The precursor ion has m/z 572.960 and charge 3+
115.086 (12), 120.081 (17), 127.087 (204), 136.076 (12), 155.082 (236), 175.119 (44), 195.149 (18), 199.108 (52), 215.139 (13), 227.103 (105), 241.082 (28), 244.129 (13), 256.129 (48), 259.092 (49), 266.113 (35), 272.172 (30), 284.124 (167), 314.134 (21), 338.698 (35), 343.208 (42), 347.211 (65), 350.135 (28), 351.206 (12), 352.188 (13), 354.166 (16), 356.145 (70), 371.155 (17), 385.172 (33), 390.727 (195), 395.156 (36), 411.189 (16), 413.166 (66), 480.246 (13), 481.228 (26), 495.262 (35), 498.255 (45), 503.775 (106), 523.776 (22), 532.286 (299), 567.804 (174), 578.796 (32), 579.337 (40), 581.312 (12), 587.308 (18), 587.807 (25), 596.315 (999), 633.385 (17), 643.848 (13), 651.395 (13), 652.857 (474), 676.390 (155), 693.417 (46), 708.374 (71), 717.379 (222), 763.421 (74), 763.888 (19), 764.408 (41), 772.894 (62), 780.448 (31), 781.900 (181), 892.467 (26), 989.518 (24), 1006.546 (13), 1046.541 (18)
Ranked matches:
1. GPEELGAGPESPPRAPR | almost certain, 99%
Chemical formula: C73H117N23O25 | Monoisotopic mass: 1715.8591 Da | Observed mass: 1715.858 Da | Residues the ladder does not order: G1-P2, P9-E10, P12-R14
Peak labels: 127.087 a2; 155.082 b2; 175.119 y1; 199.108 internal-PE-CO; 227.103 internal-PE; 241.082 internal-EE-H2O; 256.129 a3; 259.092 internal-EE; 266.113 b3-H2O; 272.172 y2; 284.124 b3; 314.134 internal-PES; 338.698 y6-NH3++; 343.208 y3; 347.211 y6++; 356.145 internal-PEE; 371.155 internal-GPES; 385.172 a4; 390.727 y7++; 395.156 b4-H2O; 411.189 internal-PESP; 413.166 b4; 495.262 y9-NH3++; 503.775 y9++; 523.776 y10-NH3++; 532.286 y10++; 567.804 y11++; 579.337 y5-NH3; 587.308 y12-H2O++; 587.807 y12-NH3++; 596.315 y12++; 643.848 y13-H2O++; 652.857 y13++; 676.390 y6-NH3; 693.417 y6; 708.374 y14-H2O++; 717.379 y14++; 763.421 y7-NH3; 772.894 y15-H2O++; 780.448 y7; 781.900 y15++; 892.467 y8-NH3; 989.518 y9-NH3; 1006.546 y9; 1046.541 y10-NH3

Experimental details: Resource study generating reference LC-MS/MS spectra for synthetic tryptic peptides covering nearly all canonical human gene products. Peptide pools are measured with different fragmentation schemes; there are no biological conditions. The sample: run type: standard. Fragmentation type: HCD. Material: synthetic peptides.